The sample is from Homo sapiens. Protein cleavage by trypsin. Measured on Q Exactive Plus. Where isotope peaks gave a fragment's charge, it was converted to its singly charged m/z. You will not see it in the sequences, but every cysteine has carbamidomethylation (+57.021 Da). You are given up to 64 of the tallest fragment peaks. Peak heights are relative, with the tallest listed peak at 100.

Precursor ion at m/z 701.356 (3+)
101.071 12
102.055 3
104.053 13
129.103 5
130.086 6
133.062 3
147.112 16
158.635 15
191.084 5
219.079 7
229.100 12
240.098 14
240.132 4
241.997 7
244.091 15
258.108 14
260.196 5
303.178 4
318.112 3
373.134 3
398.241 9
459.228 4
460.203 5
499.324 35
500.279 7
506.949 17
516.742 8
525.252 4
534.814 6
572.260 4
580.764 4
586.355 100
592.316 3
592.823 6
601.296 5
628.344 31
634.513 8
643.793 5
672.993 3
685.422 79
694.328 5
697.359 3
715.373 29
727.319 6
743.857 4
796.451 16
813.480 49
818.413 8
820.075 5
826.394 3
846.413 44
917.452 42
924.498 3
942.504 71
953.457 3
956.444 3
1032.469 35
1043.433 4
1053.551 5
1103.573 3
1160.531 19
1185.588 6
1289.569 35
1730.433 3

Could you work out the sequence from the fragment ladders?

With a charge of 3+, the precursor at m/z 701.356 amounts to 2101.046 Da as a neutral molecule.

y ions, from the C-terminus, starting at water plus a proton (19.018):
y1 147.112: +128.094 = K
y2 260.196: +113.084 = L/I
y? 499.324: +239.128 = a stretch that the mass alone does not identify
y? 586.355: +87.031 = S
y? 685.422: +99.067 = V
y? 813.480: +128.058 = Q
Gap from the last y ion to MH+: 1288.57 = a stretch that the mass alone does not identify

Starting from a proton (1.007), the b series reads from the N-terminus:
b? 500.279: +499.272 = a stretch that the mass alone does not identify
b? 628.344: +128.065 = Q
b? 715.373: +87.029 = S
b? 846.413: +131.040 = M
b? 917.452: +71.039 = A
b? 1032.469: +115.017 = D
b? 1160.531: +128.062 = Q
b? 1289.569: +129.038 = E

Sequence with mass gaps: [499.272]QSMADQEQVS[239.128]LK. I and L are not distinguished.

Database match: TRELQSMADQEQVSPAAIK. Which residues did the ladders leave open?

- TREL: calculated 499.275, observed 499.272
- PAA: calculated 239.127, observed 239.128
Calculated mass 2101.047 Da; observed 2101.046 Da.

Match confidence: 99%
Fragment assignments:
101.071	immonium Q
102.055	immonium E
104.053	immonium M
129.103	y1-H2O
130.086	y1-NH3
147.112	y1
191.084	int SM-CO
219.079	int SM
240.098	int QE-H2O
240.132	int PAA
244.091	int DQ
258.108	int QE
260.196	y2
318.112	int MAD
373.134	int DQE
398.241	y8-H2O^2
459.228	b8^2
499.324	y5
500.279	b4
516.742	b9^2
572.260	b10-NH3^2
580.764	b10^2
586.355	y6
628.344	b5
685.422	y7
697.359	b6-H2O
715.373	b6
796.451	y8-NH3
813.480	y8
818.413	a7
846.413	b7
917.452	b8
924.498	y9-H2O
1032.469	b9
1053.551	y10-NH3
1160.531	b10
1185.588	y11
1289.569	b11